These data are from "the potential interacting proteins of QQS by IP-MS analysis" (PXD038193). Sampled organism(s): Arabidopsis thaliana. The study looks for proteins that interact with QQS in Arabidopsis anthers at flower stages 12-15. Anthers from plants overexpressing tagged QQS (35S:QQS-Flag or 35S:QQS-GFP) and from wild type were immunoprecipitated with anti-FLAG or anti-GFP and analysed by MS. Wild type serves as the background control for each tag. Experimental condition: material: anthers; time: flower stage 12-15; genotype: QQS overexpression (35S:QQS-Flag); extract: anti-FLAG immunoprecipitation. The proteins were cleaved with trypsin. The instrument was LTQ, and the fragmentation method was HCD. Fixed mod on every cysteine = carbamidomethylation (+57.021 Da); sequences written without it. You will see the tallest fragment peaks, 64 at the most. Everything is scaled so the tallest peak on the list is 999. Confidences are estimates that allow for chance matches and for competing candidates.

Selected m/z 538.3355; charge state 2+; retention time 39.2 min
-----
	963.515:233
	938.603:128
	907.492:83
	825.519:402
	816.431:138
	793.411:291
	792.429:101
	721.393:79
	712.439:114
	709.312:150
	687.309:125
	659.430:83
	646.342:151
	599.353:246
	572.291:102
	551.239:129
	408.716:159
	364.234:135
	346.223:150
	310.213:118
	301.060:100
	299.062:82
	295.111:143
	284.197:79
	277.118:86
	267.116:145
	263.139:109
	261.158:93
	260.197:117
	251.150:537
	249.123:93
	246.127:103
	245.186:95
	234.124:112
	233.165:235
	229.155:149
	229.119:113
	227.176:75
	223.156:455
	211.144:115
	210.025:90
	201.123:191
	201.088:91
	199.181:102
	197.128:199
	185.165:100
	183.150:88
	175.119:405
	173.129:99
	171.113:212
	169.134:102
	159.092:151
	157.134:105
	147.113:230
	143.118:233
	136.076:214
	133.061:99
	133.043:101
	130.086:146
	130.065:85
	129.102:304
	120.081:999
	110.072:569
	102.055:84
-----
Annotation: 147.113 -> y1 | 599.353 -> y5 | 712.439 -> y6 | 825.519 -> y7 | 938.603 -> y8 | 251.150 -> b2 | 364.234 -> b3 | 129.102 -> y1-H2O | 130.086 -> y1-NH3 | 223.156 -> a2 | 110.072 -> immonium H
Rank 1: HLLLLTHTK
Confidence: leaning, 70%
Alternative assignments: HLLLPVIDR [doubtful, 20%]
More than one sequence is compatible with the scan.